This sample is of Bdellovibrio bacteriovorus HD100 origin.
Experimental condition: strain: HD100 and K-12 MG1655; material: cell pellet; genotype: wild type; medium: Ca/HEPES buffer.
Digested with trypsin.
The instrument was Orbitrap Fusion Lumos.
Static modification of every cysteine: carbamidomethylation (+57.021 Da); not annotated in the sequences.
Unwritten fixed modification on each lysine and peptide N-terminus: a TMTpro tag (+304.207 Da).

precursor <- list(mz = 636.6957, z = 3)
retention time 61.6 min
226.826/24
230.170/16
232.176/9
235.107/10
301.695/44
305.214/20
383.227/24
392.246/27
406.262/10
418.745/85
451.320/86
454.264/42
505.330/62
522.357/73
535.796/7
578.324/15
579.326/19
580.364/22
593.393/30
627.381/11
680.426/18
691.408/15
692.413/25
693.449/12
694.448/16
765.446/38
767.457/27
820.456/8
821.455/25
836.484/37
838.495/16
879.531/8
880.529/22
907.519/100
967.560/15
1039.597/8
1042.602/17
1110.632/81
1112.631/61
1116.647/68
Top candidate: TVPYAAYASSAAK (prob. 0.99)
Elemental formula: C75[13C]14H140N16[15N]4O25; Calculated mass: 1907.0650 Da; Precursor mass error: +0.2 ppm; Share of listed intensity explained: 43%; Cleavages seen: 11 of 12; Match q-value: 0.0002; Species: Bdellovibrio bacteriovorus; Order not fixed by the main ion series: P3-Y4
Fragment ions: int YA at 235.107, whole tag at 305.214, b(1) at 406.262, y(1) at 451.320, b(2) at 505.330, y(2) at 522.357, y(3) at 593.393, y(4) at 680.426, b(4) at 765.446, y(5) at 767.457, b(5) at 836.484, y(6) at 838.495, a(6) at 879.531, b(6) at 907.519